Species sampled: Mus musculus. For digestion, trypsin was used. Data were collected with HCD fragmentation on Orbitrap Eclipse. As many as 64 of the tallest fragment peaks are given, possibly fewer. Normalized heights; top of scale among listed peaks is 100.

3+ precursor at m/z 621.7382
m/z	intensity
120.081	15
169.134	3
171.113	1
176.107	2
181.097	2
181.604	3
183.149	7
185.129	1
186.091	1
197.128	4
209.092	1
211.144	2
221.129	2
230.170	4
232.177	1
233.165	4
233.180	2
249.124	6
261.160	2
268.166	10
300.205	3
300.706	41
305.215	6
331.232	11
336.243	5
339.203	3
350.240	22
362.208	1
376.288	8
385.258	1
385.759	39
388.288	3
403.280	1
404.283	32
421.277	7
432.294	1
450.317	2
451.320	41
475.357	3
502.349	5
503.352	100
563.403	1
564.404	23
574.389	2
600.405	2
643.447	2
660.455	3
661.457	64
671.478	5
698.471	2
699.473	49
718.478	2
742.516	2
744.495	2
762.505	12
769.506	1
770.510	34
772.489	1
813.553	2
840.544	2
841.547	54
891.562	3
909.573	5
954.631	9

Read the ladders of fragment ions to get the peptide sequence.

The precursor at m/z 621.7382 with charge 3+ has a neutral mass of 1862.193 Da.

y ions in order from the C-terminus, measured from water plus a proton (19.018):
y1 451.320: +432.302 = K(+304.21)
y2 564.404: +113.084 = L/I
y3 661.457: +97.053 = P
y4 762.505: +101.048 = T
y5 909.573: +147.068 = F
Difference between MH+ and the last y ion: 953.63 = residues left unassigned

Series: b; read from: N-terminus; start: a proton (1.007):
b1 404.283: +403.276 = V with the terminal +304.21
b2 503.352: +99.069 = V
b3 600.405: +97.053 = P
b4 699.473: +99.068 = V
b5 770.510: +71.037 = A
b6 841.547: +71.037 = A
b7 954.631: +113.084 = L/I

The peptide that matches is [+304.2071]-VVPVAALFTPLK[+304.2071], with a calculated mass of 1862.189 Da. Note that the steps do not separate L from I.

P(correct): 99%
Assigned peaks:
120.081  Imm-F
169.134  internal-VP-CO
171.113  internal-VA
183.149  internal-PL-CO
185.129  internal-AL
197.128  internal-VP
211.144  internal-PL
221.129  internal-FT-CO
233.165  internal-LF-CO
249.124  internal-FT
261.160  internal-LF
268.166  internal-PVA
305.215  cleaved tag
331.232  y3++
339.203  internal-PVAA
362.208  internal-LFT
376.288  a1
404.283  b1
451.320  y1
475.357  a2
503.352  b2
564.404  y2
600.405  b3
643.447  y3-H2O
661.457  y3
671.478  a4
699.473  b4
742.516  a5
744.495  y4-H2O
762.505  y4
770.510  b5
813.553  a6
841.547  b6
891.562  y5-H2O
909.573  y5
954.631  b7